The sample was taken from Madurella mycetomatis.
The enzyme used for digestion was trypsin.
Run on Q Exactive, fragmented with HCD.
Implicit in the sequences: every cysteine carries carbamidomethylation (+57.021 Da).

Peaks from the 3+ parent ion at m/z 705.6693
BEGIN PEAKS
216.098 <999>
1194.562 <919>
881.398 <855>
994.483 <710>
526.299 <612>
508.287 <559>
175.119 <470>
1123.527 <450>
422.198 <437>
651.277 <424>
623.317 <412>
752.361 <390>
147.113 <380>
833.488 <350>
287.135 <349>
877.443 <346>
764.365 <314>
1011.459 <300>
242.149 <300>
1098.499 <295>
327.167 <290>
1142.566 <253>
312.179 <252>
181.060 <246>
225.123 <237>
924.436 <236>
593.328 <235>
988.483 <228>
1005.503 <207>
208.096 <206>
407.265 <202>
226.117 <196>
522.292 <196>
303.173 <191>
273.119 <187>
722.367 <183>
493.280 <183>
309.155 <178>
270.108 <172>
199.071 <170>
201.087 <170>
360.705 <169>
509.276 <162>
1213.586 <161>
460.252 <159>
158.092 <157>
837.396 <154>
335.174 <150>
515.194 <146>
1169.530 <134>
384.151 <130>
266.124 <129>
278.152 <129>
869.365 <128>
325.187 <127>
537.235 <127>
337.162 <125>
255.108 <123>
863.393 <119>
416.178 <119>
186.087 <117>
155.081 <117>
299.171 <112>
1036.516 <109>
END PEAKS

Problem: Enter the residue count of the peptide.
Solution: The peptide has 19 residues.

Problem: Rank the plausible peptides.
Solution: LQGTNMEQAHQLINDSGMK - very high, 99%

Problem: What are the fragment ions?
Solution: y1 (147.11), b2-NH3 (225.12), b2 (242.15), y2 (278.15), b3 (299.17), y3 (335.17), y5 (537.24), y6 (651.28), y7 (764.37), y8 (877.44), y9-NH3 (988.48), y9 (1005.50), y10 (1142.57), y11 (1213.59)

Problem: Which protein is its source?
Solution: Succinate--CoA ligase [ADP-forming] subunit beta, mitochondrial (MMYC01_200763, A0A175WI77), residues 390 to 408.